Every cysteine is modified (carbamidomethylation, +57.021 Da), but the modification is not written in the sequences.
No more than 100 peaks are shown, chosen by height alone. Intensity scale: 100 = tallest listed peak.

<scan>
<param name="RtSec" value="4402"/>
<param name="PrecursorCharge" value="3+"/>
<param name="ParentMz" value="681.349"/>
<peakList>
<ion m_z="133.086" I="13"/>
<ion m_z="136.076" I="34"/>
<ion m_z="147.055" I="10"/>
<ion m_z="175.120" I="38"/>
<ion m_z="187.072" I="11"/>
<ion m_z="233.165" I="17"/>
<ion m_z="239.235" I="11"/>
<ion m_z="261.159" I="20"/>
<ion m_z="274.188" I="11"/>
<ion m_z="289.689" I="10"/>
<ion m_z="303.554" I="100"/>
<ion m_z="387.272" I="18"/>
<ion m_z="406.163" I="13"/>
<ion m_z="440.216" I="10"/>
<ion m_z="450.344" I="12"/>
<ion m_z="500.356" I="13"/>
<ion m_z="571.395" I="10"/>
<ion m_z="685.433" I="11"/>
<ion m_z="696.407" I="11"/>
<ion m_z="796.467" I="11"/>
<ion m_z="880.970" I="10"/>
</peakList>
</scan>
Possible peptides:
1. LFEEVGEYDFQNALIVR (confidence 0.90)
Formula: C94H140N22O29
Cleavages seen: 7 of 16
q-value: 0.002
Species: Equus caballus
Neutral mass: 2041.025 Da
Termini: one end was not made by the enzyme
Residues whose order the peaks leave open: L1-F2, E3-Q11
Peak assignments: 175.120 is y1, 274.188 is y2, 387.272 is y3, 500.356 is y4, 571.395 is y5, 685.433 is y6, 261.159 is b2, 796.467 is y7-17, 233.165 is a2, 187.072 is internal-GE, 406.163 is internal-FEE, 136.076 is Imm-Y

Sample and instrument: Species sampled: Equus caballus. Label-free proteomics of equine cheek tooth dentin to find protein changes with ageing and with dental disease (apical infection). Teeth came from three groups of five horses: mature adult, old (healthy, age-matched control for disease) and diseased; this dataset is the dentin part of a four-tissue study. Sample conditions: material: dentin. The digest was prepared with trypsin. Instrument for these spectra: Q Exactive HF.